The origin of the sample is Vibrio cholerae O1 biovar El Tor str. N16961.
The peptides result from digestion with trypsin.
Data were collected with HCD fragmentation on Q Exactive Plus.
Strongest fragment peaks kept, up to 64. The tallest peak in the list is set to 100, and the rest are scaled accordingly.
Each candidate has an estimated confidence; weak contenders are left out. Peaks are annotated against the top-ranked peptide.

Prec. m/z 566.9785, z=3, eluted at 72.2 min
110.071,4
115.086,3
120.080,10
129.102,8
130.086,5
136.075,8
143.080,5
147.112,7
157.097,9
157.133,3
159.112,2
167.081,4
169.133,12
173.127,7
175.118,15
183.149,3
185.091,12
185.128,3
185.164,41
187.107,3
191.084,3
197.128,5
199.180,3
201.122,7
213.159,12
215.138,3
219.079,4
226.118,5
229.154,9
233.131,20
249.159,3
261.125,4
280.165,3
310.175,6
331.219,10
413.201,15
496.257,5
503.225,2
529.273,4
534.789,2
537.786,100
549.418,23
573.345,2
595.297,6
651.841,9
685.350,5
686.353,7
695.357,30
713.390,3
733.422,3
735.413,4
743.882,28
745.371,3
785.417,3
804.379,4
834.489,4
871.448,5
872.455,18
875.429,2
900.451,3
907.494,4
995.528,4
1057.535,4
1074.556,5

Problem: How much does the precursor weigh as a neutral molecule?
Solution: Applying (m/z − 1.00728) × 3 yields 1697.914 Da.

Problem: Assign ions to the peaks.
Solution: y_1 +R (175.118), y_2 +R (331.219), y_4 +IE (573.345), y_8 (1074.556), y_8^2 (537.786), y_9^2 +D (595.297), y_10^2 +I (651.841), y_11^2 +S (695.357), y_12^2 +P (743.882), y_12^3 (496.257), b_2 +VL (213.159), y_8-NH3 (1057.535), y_8-NH3^2 (529.273), y_11-H2O^2 (686.353), a_2 (185.164), int. PS-CO (157.097), int. PS-H2O (167.081), int. SI-CO (173.127), int. PS (185.091), int. SI (201.122), int. PQ (226.118), int. PSID (413.201), imm(F) (120.080)

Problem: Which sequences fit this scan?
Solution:
* VLPSIDPQFEIERR - 99%